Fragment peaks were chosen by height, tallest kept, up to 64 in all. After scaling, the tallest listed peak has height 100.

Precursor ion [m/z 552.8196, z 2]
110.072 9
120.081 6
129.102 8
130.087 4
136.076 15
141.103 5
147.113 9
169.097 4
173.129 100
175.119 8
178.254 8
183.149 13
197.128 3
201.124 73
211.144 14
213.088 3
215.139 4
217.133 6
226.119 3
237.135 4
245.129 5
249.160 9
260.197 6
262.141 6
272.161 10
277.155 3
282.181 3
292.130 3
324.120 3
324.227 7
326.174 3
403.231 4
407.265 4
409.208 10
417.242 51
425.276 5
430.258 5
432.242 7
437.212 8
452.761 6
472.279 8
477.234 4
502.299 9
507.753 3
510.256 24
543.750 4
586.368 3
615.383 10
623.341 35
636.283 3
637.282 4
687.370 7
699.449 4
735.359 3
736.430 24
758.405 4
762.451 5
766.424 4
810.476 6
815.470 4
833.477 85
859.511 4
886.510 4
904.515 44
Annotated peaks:
y1 +K: 147.113
y2 +D: 262.141
y3 +F: 409.208
y4 +T: 510.256
y5 +L: 623.341
y6 +L: 736.430
y7 +P: 833.477
y7(2+): 417.242
y8 +A: 904.515
y8(2+): 452.761
b2 +SL: 201.124
b3 +A: 272.161
y1-H2O: 129.102
y1-NH3: 130.087
y7-H2O: 815.470
y8-H2O: 886.510
a2: 173.129
int. AP-CO: 141.103
int. AP: 169.097
int. PL-CO: 183.149
int. LT-H2O: 197.128
int. PL: 211.144
int. LT: 215.139
int. LAP: 282.181
int. PLL: 324.227
int. PLLT: 425.276
int. LTFD: 477.234
int. PLLTFD: 687.370
Imm-F: 120.081
Call: SLAPLLTFDK
Certainty: almost certain, 99%
Calculated mass: 1103.6227 Da
Share of listed intensity explained: 75%
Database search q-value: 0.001
Neutral mass: 1103.625 Da
Stretches of unproven order: S1-L2

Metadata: Sample species: Moorella thermoacetica ATCC 39073. Proteomics of the Moorella thermoacetica-CdS photosynthetic biohybrid system, aiming to clarify electron transport, CO2 fixation and energy production. Experimental condition: strain: ATCC 39073. enzyme=trypsin. Measured on Orbitrap Fusion Lumos (HCD).